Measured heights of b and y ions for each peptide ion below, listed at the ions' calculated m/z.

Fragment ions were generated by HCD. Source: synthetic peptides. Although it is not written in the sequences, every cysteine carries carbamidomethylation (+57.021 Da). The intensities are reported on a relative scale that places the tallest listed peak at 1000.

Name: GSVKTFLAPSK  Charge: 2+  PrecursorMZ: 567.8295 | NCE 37
[
1) 145.061, 32 "b2"
2) 147.113, 210 "y1"
3) 234.145, 298 "y2"
4) 244.129, 45 "b3"
5) 331.198, 1000 "y3"
6) 372.224, 30 "b4"
7) 402.235, 270 "y4"
8) 446.269, 67 "y8²⁺"
9) 473.272, 63 "b5"
10) 495.803, 6 "y9²⁺"
11) 515.319, 72 "y5"
12) 539.319, 14 "y10²⁺"
13) 620.340, 68 "b6"
14) 662.387, 114 "y6"
15) 733.424, 56 "b7"
16) 763.435, 250 "y7"
17) 804.461, 80 "b8"
18) 891.530, 99 "y8"
19) 901.514, 2 "b9"
20) 988.546, 3 "b10"
21) 990.598, 9 "y9"
]

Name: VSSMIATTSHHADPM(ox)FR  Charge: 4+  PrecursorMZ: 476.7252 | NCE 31
[
1) 175.119, 64 "y1"
2) 187.108, 210 "b2"
3) 274.140, 67 "b3"
4) 283.641, 87 "y4²⁺"
5) 322.187, 77 "y2"
6) 405.180, 60 "b4"
7) 439.200, 28 "y11³⁺"
8) 445.203, 139 "y7²⁺"
9) 500.574, 20 "y13³⁺"
10) 513.732, 145 "y8²⁺"
11) 518.264, 80 "b5"
12) 544.254, 24 "y14³⁺"
13) 557.248, 161 "y9²⁺"
14) 566.276, 1000 "y4"
15) 607.772, 269 "y10²⁺"
16) 658.296, 570 "y11²⁺"
17) 693.815, 959 "y12²⁺"
18) 750.357, 565 "y13²⁺"
19) 752.340, 253 "y6"
20) 815.877, 107 "y14²⁺"
21) 889.398, 248 "y7"
]

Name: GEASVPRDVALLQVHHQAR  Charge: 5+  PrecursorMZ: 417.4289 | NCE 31
[
1) 175.119, 201 "y1"
2) 187.071, 520 "b2"
3) 246.156, 116 "y2"
4) 256.140, 136 "y4²⁺"
5) 258.108, 60 "b3"
6) 324.670, 469 "y5²⁺"
7) 374.204, 460 "y6²⁺"
8) 374.215, 460 "y3"
9) 438.233, 146 "y7²⁺"
10) 494.775, 321 "y8²⁺"
11) 511.274, 1000 "y4"
12) 547.310, 636 "y14³⁺"
13) 551.317, 112 "y9²⁺"
14) 580.332, 143 "y15³⁺"
15) 586.836, 31 "y10²⁺"
16) 609.343, 246 "y16³⁺"
17) 648.332, 658 "y5"
18) 693.884, 14 "y12²⁺"
19) 747.401, 303 "y6"
20) 812.390, 44 "b8"
21) 820.461, 18 "y14²⁺"
22) 875.459, 132 "y7"
23) 911.458, 40 "b9"
24) 982.495, 133 "b10"
25) 988.544, 17 "y8"
26) 1095.579, 18 "b11"
]

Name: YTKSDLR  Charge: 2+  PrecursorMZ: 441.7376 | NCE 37
[
1) 175.119, 165 "y1"
2) 265.118, 24 "b2"
3) 288.203, 1000 "y2"
4) 309.682, 36 "y5²⁺"
5) 360.206, 23 "y6²⁺"
6) 403.230, 58 "y3"
7) 490.262, 300 "y4"
8) 595.272, 7 "b5"
9) 618.357, 259 "y5"
10) 719.405, 181 "y6"
]

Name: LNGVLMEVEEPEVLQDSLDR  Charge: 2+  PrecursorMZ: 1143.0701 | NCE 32
[
1) 175.119, 182 "y1"
2) 228.134, 89 "b2"
3) 285.156, 333 "b3"
4) 290.146, 20 "y2"
5) 384.224, 244 "b4"
6) 490.262, 270 "y4"
7) 497.308, 43 "b5"
8) 605.289, 78 "y5"
9) 628.349, 21 "b6"
10) 733.348, 85 "y6"
11) 757.391, 44 "b7"
12) 846.432, 162 "y7"
13) 856.460, 40 "b8"
14) 945.500, 90 "y8"
15) 1074.543, 23 "y9"
16) 1114.545, 18 "b10"
17) 1171.595, 1000 "y10"
18) 1300.638, 327 "y11"
19) 1429.681, 493 "y12"
20) 1528.749, 327 "y13"
21) 1657.792, 260 "y14"
22) 1788.832, 227 "y15"
23) 1901.916, 144 "y16"
]

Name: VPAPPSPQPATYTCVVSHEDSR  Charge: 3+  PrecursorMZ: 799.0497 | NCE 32
[
1) 175.119, 85 "y1"
2) 197.128, 443 "b2"
3) 262.151, 1000 "y2"
4) 268.166, 215 "b3"
5) 322.143, 99 "y5²⁺"
6) 365.218, 150 "b4"
7) 365.659, 102 "y6²⁺"
8) 377.178, 110 "y3"
9) 415.194, 177 "y7²⁺"
10) 464.728, 42 "y8²⁺"
11) 506.221, 144 "y4"
12) 544.743, 77 "y9²⁺"
13) 549.303, 131 "b6"
14) 595.267, 107 "y10²⁺"
15) 643.279, 306 "y5"
16) 676.799, 54 "y11²⁺"
17) 727.322, 72 "y12²⁺"
18) 730.311, 736 "y6"
19) 774.414, 300 "b8"
20) 811.367, 516 "y14²⁺"
21) 829.380, 771 "y7"
22) 923.923, 311 "y16²⁺"
23) 928.448, 261 "y8"
24) 942.504, 76 "b10"
25) 967.439, 129 "y17²⁺"
26) 1015.965, 292 "y18²⁺"
27) 1043.552, 138 "b11"
28) 1064.492, 600 "y19²⁺"
29) 1067.499, 84 "b20²⁺"
30) 1088.479, 297 "y9"
31) 1100.010, 134 "y20²⁺"
32) 1189.527, 230 "y10"
33) 1206.615, 73 "b12"
34) 1352.590, 114 "y11"
35) 1453.638, 72 "y12"
36) 1467.694, 39 "b14"
37) 1621.728, 159 "y14"
]

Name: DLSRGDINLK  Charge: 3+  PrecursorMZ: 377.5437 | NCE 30
[
1) 147.113, 385 "y1"
2) 229.118, 56 "b2"
3) 244.166, 12 "y4²⁺"
4) 260.197, 114 "y2"
5) 374.240, 94 "y3"
6) 408.240, 18 "y7²⁺"
7) 451.756, 1000 "y8²⁺"
8) 487.324, 57 "y4"
9) 508.298, 79 "y9²⁺"
10) 529.273, 158 "b5"
11) 659.372, 19 "y6"
12) 757.384, 75 "b7"
]

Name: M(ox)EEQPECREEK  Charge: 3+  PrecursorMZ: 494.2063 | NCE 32
[
1) 147.113, 365 "y1"
2) 276.155, 123 "y2"
3) 277.085, 94 "b2"
4) 361.169, 251 "y5²⁺"
5) 406.128, 101 "b3"
6) 474.216, 1000 "y7²⁺"
7) 602.767, 189 "y9²⁺"
8) 667.288, 162 "y10²⁺"
9) 721.330, 227 "y5"
10) 947.425, 381 "y7"
]

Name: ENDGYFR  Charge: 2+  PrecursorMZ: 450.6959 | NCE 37
[
1) 175.119, 619 "y1"
2) 244.093, 8 "b2"
3) 322.187, 1000 "y2"
4) 485.251, 276 "y3"
5) 542.272, 652 "y4"
6) 657.299, 319 "y5"
7) 771.342, 70 "y6"
]

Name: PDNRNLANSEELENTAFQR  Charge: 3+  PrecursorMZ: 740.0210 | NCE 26
[
1) 175.119, 109 "y1"
2) 213.087, 66 "b2"
3) 299.141, 12 "b5²⁺"
4) 303.178, 123 "y2"
5) 327.130, 13 "b3"
6) 355.683, 73 "b6²⁺"
7) 368.690, 17 "y6²⁺"
8) 391.201, 85 "b7²⁺"
9) 433.212, 19 "y7²⁺"
10) 448.223, 209 "b8²⁺"
11) 450.246, 292 "y3"
12) 483.231, 73 "b4"
13) 489.754, 44 "y8²⁺"
14) 491.739, 150 "b9²⁺"
15) 521.283, 306 "y4"
16) 554.275, 21 "y9²⁺"
17) 556.260, 332 "b10²⁺"
18) 597.274, 78 "b5"
19) 620.781, 1000 "b11²⁺"
20) 622.331, 340 "y5"
21) 662.312, 17 "y11²⁺"
22) 677.323, 383 "b12²⁺"
23) 710.358, 135 "b6"
24) 719.334, 145 "y12²⁺"
25) 736.374, 855 "y6"
26) 741.845, 283 "b13²⁺"
27) 754.852, 12 "y13²⁺"
28) 781.395, 235 "b7"
29) 798.866, 118 "b14²⁺"
30) 849.390, 170 "b15²⁺"
31) 865.416, 899 "y7"
32) 884.908, 30 "b16²⁺"
33) 895.438, 226 "b8"
34) 946.466, 15 "y16²⁺"
35) 958.443, 24 "b17²⁺"
36) 978.500, 475 "y8"
37) 982.470, 73 "b9"
38) 1003.488, 29 "y17²⁺"
39) 1022.472, 24 "b18²⁺"
40) 1061.001, 59 "y18²⁺"
41) 1107.543, 303 "y9"
42) 1111.513, 149 "b10"
43) 1236.585, 83 "y10"
44) 1240.555, 212 "b11"
45) 1323.618, 59 "y11"
46) 1353.639, 75 "b12"
47) 1437.661, 32 "y12"
48) 1482.682, 26 "b13"
]

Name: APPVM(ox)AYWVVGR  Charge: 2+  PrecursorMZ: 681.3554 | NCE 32
[
1) 169.097, 343 "b2"
2) 175.119, 37 "y1"
3) 232.140, 61 "y2"
4) 266.150, 95 "b3"
5) 331.209, 53 "y3"
6) 365.218, 38 "b4"
7) 430.277, 57 "y4"
8) 499.250, 8 "y8²⁺"
9) 512.254, 38 "b5"
10) 548.784, 12 "y9²⁺"
11) 583.291, 16 "b6"
12) 597.310, 154 "y10²⁺"
13) 616.357, 113 "y5"
14) 645.837, 1000 "y11²⁺"
15) 746.354, 11 "b7"
16) 779.420, 117 "y6"
17) 850.457, 194 "y7"
18) 932.433, 9 "b8"
19) 997.492, 143 "y8"
20) 1031.502, 9 "b9"
21) 1096.561, 62 "y9"
22) 1193.614, 465 "y10"
23) 1290.666, 4 "y11"
]

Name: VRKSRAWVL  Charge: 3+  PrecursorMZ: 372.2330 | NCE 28
[
1) 132.102, 510 "y1"
2) 231.170, 32 "y2"
3) 256.177, 19 "b2"
4) 314.206, 55 "b5²⁺"
5) 349.725, 135 "b6²⁺"
6) 442.764, 1000 "b7²⁺"
7) 492.299, 790 "b8²⁺"
8) 884.521, 27 "b7"
]

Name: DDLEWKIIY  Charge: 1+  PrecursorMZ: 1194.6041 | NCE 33
[
1) 231.061, 92 "b2"
2) 295.165, 41 "y2"
3) 344.145, 590 "b3"
4) 408.249, 7 "y3"
5) 473.188, 1000 "b4"
6) 536.344, 128 "y4"
7) 659.267, 409 "b5"
8) 722.424, 39 "y5"
9) 787.362, 61 "b6"
10) 900.446, 664 "b7"
11) 1013.530, 109 "b8"
]

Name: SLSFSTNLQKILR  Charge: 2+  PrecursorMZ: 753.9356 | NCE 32
[
1) 175.119, 250 "y1"
2) 201.123, 617 "b2"
3) 288.155, 411 "b3"
4) 288.203, 199 "y2"
5) 385.766, 14 "y6²⁺"
6) 401.287, 206 "y3"
7) 435.224, 28 "b4"
8) 442.787, 28 "y7²⁺"
9) 493.311, 129 "y8²⁺"
10) 522.256, 35 "b5"
11) 529.382, 231 "y4"
12) 536.827, 286 "y9²⁺"
13) 610.362, 385 "y10²⁺"
14) 653.878, 847 "y11²⁺"
15) 657.441, 368 "y5"
16) 710.420, 82 "y12²⁺"
17) 737.346, 21 "b7"
18) 770.525, 288 "y6"
19) 850.430, 36 "b8"
20) 884.568, 420 "y7"
21) 978.489, 9 "b9"
22) 985.615, 525 "y8"
23) 1072.647, 1000 "y9"
24) 1219.716, 404 "y10"
25) 1306.748, 637 "y11"
26) 1332.752, 21 "b12"
]